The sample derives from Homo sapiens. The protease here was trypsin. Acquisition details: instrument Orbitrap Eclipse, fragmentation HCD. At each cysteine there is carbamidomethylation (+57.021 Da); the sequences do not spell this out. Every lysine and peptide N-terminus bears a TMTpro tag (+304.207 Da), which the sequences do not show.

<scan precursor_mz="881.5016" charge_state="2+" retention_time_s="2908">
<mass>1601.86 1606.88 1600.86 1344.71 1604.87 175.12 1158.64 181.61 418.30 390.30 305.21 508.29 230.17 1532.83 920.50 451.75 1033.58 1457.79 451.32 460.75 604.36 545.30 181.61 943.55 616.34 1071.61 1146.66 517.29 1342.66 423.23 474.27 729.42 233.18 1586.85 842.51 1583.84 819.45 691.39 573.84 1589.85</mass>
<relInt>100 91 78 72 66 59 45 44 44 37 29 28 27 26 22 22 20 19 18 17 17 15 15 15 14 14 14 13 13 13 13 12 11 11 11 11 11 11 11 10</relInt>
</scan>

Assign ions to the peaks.
175.12  y1 +R
474.27  y4 +AVE
545.30  y5 +A
616.34  y6 +A
729.42  y7 +L
842.51  y8 +L
943.55  y9 +T
1071.61  y10 +Q
1158.64  y11 +S
1344.71  y13 +GE
418.30  b1 +L
604.36  b3 +GE
691.39  b4 +S
819.45  b5 +Q
920.50  b6 +T
1033.58  b7 +L
1146.66  b8 +L
390.30  a1
305.21  whole tag

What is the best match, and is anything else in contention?
LGESQTLLAAAVER
How sure: firm, 99%

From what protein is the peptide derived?
TATA element modulatory factor (TMF1, P82094), residues 800 to 813.

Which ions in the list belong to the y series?
y1, y4, y5, y6, y7, y8, y9, y10, y11 and y13.

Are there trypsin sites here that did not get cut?
None.

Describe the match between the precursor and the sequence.
-4.0 ppm, based on a calculated m/z of 881.5051.